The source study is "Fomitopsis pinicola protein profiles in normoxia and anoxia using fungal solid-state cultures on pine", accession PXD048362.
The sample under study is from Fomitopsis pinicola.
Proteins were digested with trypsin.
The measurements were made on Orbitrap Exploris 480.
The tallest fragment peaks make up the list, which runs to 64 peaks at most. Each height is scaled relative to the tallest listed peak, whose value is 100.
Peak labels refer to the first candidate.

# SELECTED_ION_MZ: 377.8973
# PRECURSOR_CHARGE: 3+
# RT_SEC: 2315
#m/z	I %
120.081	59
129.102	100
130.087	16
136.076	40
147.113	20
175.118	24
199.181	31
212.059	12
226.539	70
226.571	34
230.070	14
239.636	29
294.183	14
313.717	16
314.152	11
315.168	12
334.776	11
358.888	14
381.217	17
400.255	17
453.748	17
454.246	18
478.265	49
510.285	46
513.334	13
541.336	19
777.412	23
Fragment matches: 129.102 (y1-H2O) | 120.081 (imm(F)) | 478.265 (y4) | 199.181 (a2) | 239.636 (y4(2+)) | 777.412 (y7) | 147.113 (y1) | 541.336 (b5) | 381.217 (y3) | 130.087 (y1-NH3) | 294.183 (y2) | 315.168 (int(KGE))
What it could be: {"IIKGEIPSFK": "99%"}
Modified residues: none | Molecular formula: C54H90N12O14 | Theoretical neutral mass: 1130.6699 Da | Precursor error: +0.1 ppm | Source protein: Adenosine 5'-monophosphoramidase HNT1 (FOMPIDRAFT_1025729, S8FA81)